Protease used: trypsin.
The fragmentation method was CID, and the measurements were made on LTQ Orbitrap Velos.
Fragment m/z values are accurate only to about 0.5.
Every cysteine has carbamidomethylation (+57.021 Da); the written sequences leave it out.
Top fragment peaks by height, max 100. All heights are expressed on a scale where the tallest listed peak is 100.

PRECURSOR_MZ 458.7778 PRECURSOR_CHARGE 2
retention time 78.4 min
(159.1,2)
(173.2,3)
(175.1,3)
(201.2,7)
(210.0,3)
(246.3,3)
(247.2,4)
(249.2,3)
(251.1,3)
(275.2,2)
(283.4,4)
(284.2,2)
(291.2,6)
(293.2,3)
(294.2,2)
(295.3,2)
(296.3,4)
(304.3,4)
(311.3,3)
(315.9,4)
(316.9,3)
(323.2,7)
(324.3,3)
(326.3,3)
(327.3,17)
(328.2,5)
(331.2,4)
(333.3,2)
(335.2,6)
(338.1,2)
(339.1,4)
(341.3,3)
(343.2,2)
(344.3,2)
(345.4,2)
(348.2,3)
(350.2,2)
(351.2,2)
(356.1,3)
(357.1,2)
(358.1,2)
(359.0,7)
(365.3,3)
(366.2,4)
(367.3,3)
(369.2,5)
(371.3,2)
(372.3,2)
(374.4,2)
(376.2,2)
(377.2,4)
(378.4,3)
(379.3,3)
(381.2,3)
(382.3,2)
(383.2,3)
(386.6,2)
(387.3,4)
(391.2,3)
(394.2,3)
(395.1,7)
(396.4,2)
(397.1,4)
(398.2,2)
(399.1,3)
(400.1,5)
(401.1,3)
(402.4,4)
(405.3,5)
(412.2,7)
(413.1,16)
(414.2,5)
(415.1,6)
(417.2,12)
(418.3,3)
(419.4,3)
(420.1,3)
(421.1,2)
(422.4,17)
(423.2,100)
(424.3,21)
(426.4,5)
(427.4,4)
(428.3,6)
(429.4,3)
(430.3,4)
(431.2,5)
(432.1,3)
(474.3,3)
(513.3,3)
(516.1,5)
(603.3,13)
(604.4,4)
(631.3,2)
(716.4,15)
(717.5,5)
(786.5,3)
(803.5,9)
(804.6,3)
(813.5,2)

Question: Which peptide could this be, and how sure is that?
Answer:
  ISLSVLER, 99%

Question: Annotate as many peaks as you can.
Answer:
m/z 173.2: a2
m/z 175.1: y1
m/z 201.2: b2
m/z 417.2: y3
m/z 418.3: y3 M+1
m/z 603.3: y5
m/z 604.4: y5 M+1
m/z 716.4: y6
m/z 717.5: y6 M+1
m/z 803.5: y7
m/z 804.6: y7 M+1

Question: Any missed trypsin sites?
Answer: No missed cleavages.